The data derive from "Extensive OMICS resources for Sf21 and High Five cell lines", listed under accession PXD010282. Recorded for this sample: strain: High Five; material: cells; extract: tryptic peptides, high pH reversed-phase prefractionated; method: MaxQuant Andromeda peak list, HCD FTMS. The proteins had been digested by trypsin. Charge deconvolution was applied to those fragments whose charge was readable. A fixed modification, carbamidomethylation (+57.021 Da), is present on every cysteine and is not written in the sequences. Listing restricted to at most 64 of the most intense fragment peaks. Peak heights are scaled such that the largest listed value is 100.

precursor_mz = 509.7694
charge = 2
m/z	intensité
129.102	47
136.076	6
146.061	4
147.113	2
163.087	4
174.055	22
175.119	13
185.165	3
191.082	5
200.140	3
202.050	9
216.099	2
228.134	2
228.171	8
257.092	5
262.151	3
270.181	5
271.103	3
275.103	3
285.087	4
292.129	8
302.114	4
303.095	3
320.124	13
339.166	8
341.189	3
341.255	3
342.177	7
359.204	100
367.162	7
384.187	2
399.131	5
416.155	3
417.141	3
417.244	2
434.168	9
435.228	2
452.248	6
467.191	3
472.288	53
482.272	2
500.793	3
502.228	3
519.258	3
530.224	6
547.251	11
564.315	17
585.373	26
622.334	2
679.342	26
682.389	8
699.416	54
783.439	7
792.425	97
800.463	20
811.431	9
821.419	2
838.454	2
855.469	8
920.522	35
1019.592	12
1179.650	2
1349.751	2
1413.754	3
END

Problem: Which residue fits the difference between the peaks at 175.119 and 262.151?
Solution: Between the peaks lies a gap of 87.032, matching serine (S), for which the residue mass is 87.032.

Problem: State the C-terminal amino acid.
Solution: Arginine, R.

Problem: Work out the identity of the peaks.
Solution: y1+ (175.119) | y2+ (262.151) | y3+ (359.204) | y4+ (472.288) | y5+ (585.373) | y6+ (699.416) | y7+ (800.463) | b2+ (320.124) | b3+ (434.168) | b4+ (547.251) | y3-NH3+ (342.177) | y4-NH3++ (228.134) | y6-NH3+ (682.389) | y7-NH3+ (783.439) | b2-H2O+ (302.114) | b3-H2O+ (416.155) | b3-NH3+ (417.141) | b4-NH3+ (530.224) | a1+ (191.082) | a2+ (292.129) | a4+ (519.258) | internal TN (216.099)

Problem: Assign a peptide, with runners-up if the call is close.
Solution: W[Dioxidation]TNLLPSR
P(correct): 90%

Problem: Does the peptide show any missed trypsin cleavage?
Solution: None were missed.

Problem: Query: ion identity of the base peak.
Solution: m/z 359.204, ion y3+, the last 3 residues (PSR), charge 1+.

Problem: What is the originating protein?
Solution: 40S ribosomal protein S15Aa (LOC118267106, A0A2H1VY86, Spodoptera frugiperda), residues 89 to 96 (not unique: other genes encoding it, 1).